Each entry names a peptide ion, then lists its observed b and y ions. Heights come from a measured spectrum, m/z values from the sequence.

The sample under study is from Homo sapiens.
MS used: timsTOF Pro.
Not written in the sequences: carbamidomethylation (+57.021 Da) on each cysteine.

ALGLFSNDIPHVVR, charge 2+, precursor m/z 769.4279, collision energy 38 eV
242.150 19 b3
355.234 4 b4
373.256 18 y3
502.302 16 b5
510.315 16 y4
607.367 100 y5
703.377 11 b7
720.452 45 y6
818.404 23 b8
835.478 24 y7
949.521 11 y8
1036.553 4 y9
1183.622 5 y10
1264.668 9 b12
1353.727 4 y12

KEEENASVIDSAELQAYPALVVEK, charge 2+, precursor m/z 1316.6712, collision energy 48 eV
474.292 65 y4
587.376 60 y5
630.273 100 b5
658.413 15 y6
701.310 17 b6
755.466 98 y7
788.342 71 b7
1000.495 40 b9
1115.521 43 b10
1230.709 38 y11
1359.752 17 y12

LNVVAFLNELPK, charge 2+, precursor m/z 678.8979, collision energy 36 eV
228.134 91 b2
244.166 79 y2
327.203 100 b3
357.250 82 y3
426.271 77 b4
486.292 43 y4
497.308 45 b5
600.335 39 y5
644.377 53 b6
713.419 63 y6
757.461 11 b7
860.488 56 y7
931.525 72 y8
1030.593 25 y9
1129.662 42 y10
1243.704 11 y11

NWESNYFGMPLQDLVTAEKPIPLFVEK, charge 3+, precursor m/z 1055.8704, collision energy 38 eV
276.155 16 y2
301.130 88 b2
430.172 68 b3
517.204 49 b4
535.834 32 y9(2+)
631.247 15 b5
635.874 76 y11(2+)
686.398 34 y12(2+)
732.429 15 y6
794.310 85 b6
941.379 15 b7
942.566 74 y8
998.400 35 b8
1019.085 46 y18(2+)
1084.605 37 y19(2+)
1112.523 68 b19(2+)
1113.116 57 y20(2+)
1129.441 19 b9
1186.650 32 y21(2+)
1268.182 15 y22(2+)
1325.203 100 y23(2+)
1368.719 96 y24(2+)
1433.241 15 y25(2+)

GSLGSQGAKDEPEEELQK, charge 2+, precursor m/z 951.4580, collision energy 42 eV
258.145 39 b3
275.171 75 y2
388.255 35 y3
402.198 46 b5
517.298 73 y4
530.257 21 b6
587.278 20 b7
646.341 31 y5
658.315 77 b8
786.410 58 b9
872.436 49 y7
901.437 31 b10
1001.479 61 y8
1030.480 15 b11
1116.505 63 y9
1244.600 100 y10
1256.575 15 b13
1372.659 46 y12
1385.618 15 b14
1514.661 28 b15
1587.750 32 y14

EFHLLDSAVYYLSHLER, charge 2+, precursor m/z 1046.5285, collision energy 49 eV
304.162 10 y2
414.177 100 b3
527.261 64 b4
554.305 40 y4
640.345 82 b5
641.337 53 y5
754.421 26 y6
755.372 31 b6
842.404 41 b7
913.441 10 b8
917.484 10 y7
1012.510 23 b9
1080.547 28 y8
1175.573 21 b10
1179.616 23 y9
1250.653 31 y10
1338.636 24 b11

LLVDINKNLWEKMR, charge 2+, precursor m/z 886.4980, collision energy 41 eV
227.175 88 b2
326.244 51 b3
441.271 66 b4
563.297 100 y4
749.376 47 y5
1331.725 68 y10
1446.752 46 y11
1597.877 13 b13

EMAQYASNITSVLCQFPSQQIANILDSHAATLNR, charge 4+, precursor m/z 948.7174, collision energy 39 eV
261.090 13 b2
289.162 44 y2
332.127 11 b3
435.233 24 y8(2+)
460.186 45 b4
492.746 16 y9(2+)
503.294 25 y4
574.331 48 y5
605.831 83 y11(2+)
623.249 45 b5
645.368 45 y6
694.286 38 b6
698.371 84 y13(2+)
754.913 33 y14(2+)
781.319 30 b7
782.427 11 y7
818.942 44 y15(2+)
869.459 80 y8
882.971 33 y16(2+)
895.361 53 b8
975.014 100 y18(2+)
984.486 23 y9
1008.445 13 b9
1048.548 53 y19(2+)
1112.577 60 y20(2+)
1192.592 54 y21(2+)
1196.525 28 b11
1210.654 29 y11
1249.134 16 y22(2+)
1295.594 60 b12
1392.708 32 y25(2+)
1549.788 31 y28(2+)